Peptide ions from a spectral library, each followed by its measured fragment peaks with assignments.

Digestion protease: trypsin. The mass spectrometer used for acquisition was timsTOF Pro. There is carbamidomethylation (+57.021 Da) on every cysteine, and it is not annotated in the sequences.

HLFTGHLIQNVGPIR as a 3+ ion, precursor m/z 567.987
223.153 ... 10% a2
252.153 ... 9%
312.176 ... 25%
344.514 ... 9%
358.172 ... 7%
368.230 ... 13% y3-NH3
380.206 ... 13% b3-H2O
380.220 ... 28%
385.203 ... 6%
385.257 ... 16% y3
398.214 ... 8% b3
409.217 ... 7% internal TGHL
415.206 ... 26%
425.249 ... 20% y4-NH3
440.699 ... 7%
442.275 ... 22% y4
443.206 ... 15%
451.756 ... 7%
452.260 ... 7%
456.679 ... 7%
477.216 ... 9%
481.248 ... 7% b4-H2O
510.271 ... 14%
512.271 ... 6%
524.285 ... 10% b9 2+
528.289 ... 43% a5
530.205 ... 7%
538.278 ... 9% b5-H2O
541.344 ... 22% y5
547.279 ... 8%
552.265 ... 7%
556.285 ... 53% b5
560.237 ... 9%
580.257 ... 7%
629.295 ... 7%
630.300 ... 10%
655.311 ... 47%
655.381 ... 89% y6
655.447 ... 10%
657.295 ... 23%
665.346 ... 36% a6
665.378 ... 8%
669.365 ... 47%
693.344 ... 100% b6
723.419 ... 9%
726.407 ... 9% y13 2+
749.399 ... 9%
763.491 ... 7%
764.442 ... 6%
765.417 ... 76%
766.394 ... 7%
766.416 ... 78% y7-NH3
778.432 ... 13% a7
783.446 ... 90% y7
794.411 ... 9%
800.445 ... 11%
806.420 ... 8% b7
879.496 ... 12% y8-NH3
896.527 ... 62% y8
897.431 ... 12%
907.502 ... 7%
917.500 ... 10%
950.568 ... 6%
1009.616 ... 13% y9
Match probability: 0.99